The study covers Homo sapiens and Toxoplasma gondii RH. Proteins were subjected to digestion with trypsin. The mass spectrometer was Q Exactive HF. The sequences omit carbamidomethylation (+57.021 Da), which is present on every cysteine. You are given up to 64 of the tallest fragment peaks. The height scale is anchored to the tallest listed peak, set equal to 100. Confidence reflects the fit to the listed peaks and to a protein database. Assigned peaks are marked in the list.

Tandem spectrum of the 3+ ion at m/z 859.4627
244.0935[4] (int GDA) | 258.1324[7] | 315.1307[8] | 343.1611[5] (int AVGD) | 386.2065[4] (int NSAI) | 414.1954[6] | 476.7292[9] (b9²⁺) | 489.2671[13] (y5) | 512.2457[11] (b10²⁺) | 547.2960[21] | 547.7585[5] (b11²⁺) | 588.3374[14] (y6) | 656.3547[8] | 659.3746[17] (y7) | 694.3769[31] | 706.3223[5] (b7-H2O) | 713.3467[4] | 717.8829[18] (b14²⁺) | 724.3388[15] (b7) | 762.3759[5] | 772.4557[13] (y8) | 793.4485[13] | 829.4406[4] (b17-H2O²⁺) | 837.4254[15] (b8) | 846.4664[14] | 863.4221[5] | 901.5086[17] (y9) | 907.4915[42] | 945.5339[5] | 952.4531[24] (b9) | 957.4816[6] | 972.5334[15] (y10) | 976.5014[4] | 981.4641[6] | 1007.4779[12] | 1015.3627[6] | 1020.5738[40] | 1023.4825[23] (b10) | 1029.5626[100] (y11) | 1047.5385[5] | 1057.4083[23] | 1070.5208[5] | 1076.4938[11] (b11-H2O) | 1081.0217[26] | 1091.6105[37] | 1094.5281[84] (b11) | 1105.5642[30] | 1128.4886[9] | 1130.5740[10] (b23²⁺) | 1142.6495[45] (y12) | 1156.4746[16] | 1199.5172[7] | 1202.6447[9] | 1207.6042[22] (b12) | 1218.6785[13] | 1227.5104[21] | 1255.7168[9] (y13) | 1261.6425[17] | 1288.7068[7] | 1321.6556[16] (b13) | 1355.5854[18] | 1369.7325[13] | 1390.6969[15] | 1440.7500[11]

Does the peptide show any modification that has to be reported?
None to report.

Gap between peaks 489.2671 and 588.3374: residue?
Spacing 99.0703 -> valine (V), residue mass 99.0684.

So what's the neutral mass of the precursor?
Mass (neutral) 2575.366 Da, computed as (m/z − 1.00728) × 3.

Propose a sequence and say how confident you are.
NLHSNSAIDAALNLLGAEIAVGDAVK - confident

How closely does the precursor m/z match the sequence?
The calculated m/z comes out at 859.4608, for an error of +2.2 ppm.

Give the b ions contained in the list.
b7, b8, b9, b10, b11, b12, b13, b14 and b23.